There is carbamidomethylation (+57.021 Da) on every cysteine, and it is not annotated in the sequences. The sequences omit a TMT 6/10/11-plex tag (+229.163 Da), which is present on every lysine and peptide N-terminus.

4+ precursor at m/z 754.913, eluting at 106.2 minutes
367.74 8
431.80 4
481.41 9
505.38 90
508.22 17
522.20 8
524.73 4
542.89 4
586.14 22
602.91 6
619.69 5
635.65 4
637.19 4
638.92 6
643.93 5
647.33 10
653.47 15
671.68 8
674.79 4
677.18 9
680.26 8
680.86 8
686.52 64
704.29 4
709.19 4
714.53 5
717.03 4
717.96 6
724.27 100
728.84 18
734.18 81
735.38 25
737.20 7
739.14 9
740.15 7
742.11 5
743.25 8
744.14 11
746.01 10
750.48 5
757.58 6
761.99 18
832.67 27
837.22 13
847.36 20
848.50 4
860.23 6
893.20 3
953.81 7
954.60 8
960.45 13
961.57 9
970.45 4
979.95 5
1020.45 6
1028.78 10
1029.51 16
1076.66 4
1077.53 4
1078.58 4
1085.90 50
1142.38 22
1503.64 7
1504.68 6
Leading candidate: YEALRGERPPDLETTVILPESVFR (confidence 99%)
Mods: only the fixed ones
Protein: Cadherin EGF LAG seven-pass G-type receptor 2 (Celsr2, Q9R0M0)
Protein's organism: Mus musculus
Observed mass: 3015.623 Da
Order taken from the database: Y1-E2, A3-R5, G6-E7, P9-D11, L12-E13, S21-R24
Peak labels: 367.74 (y6++), 431.80 (b5++), 508.22 (y4+), 522.20 (b2+), 524.73 (b7++), 586.14 (b13+++), 602.91 (b8++), 637.19 (y5+), 653.47 (b15+++), 686.52 (b16+++), 724.27 (b17+++), 734.18 (y6+), 743.25 (y13-H2O++), 750.48 (parent-H2O++++), 761.99 (b18+++), 832.67 (y22+++), 837.22 (b20+++), 847.36 (y7+), 848.50 (y7+ isotope), 960.45 (y8+), 961.57 (y8+ isotope), 970.45 (b15-H2O++), 1029.51 (b16++), 1076.66 (b17-H2O++), 1085.90 (b17++), 1142.38 (b18++), 1503.64 (y13+), 1504.68 (y13+ isotope)

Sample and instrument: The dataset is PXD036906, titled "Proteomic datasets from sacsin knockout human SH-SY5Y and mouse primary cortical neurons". Derived from Mus musculus. Peptides were generated by digestion with trypsin. The method of fragmentation was CID. Low-resolution MS/MS; allow 0.5 m/z on fragment masses.